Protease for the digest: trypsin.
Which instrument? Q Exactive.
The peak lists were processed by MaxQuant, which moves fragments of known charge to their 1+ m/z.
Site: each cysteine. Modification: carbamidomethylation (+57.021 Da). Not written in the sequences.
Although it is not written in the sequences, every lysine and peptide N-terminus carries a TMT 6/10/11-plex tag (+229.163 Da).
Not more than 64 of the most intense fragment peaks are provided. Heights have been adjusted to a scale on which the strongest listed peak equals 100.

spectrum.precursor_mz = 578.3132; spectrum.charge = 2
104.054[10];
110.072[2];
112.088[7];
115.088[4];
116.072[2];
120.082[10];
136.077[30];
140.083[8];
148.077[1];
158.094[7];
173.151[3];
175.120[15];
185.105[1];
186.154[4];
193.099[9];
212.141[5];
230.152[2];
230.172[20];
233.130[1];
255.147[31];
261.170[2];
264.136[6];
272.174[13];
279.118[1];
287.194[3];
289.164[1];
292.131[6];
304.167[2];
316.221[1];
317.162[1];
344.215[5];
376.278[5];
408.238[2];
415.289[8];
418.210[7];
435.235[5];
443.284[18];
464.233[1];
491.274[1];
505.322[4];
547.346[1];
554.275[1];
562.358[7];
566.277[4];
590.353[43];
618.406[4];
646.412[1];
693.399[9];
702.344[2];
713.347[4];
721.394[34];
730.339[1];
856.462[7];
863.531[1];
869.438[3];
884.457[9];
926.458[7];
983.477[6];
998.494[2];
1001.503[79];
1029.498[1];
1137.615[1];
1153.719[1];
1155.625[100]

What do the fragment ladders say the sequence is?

Precursor m/z 578.3132, charge 2+, neutral mass 1154.612 Da.

We read the y series from the C-terminus, starting from water plus a proton (19.018):
y1 175.120: +156.102 = R
y2 272.174: +97.054 = P
y3 435.235: +163.061 = Y
y4 566.277: +131.042 = M
y5 713.347: +147.070 = F
y ion 869.438: +156.091 = a gap, perhaps R, or G + V
The whole peptide (MH+) lies 286.18 above the last y ion, matching G with the terminal +229.16

b series, N-terminal residue first, counted from a proton (1.007):
b1 287.194: +286.187 = G with the terminal +229.16
b2 344.215: +57.021 = G
b3 443.284: +99.069 = V
b4 590.353: +147.069 = F
b5 721.394: +131.041 = M
b6 884.457: +163.063 = Y
Last b ion to MH+ minus water: 253.15 = a gap, perhaps P + R

The matching sequence is GGVFMYPR, which has a calculated mass of 1154.611 Da.

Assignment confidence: secure
Identified fragments: 175.120: y1 +R | 272.174: y2 +P | 435.235: y3 +Y | 566.277: y4 +M | 713.347: y5 +F | 869.438: y7 +GV | 287.194: b1 +G | 344.215: b2 +G | 443.284: b3 +V | 590.353: b4 +F | 721.394: b5 +M | 884.457: b6 +Y | 158.094: y1-NH3 | 255.147: y2-NH3 | 418.210: y3-NH3 | 316.221: a2 | 415.289: a3 | 562.358: a4 | 693.399: a5 | 856.462: a6 | 1155.625: prec | 279.118: int. FM | 304.167: int. GVF | 104.054: M immonium | 112.088: R-NH3 immonium | 120.082: F immonium | 136.077: Y immonium | 230.172: cleaved tag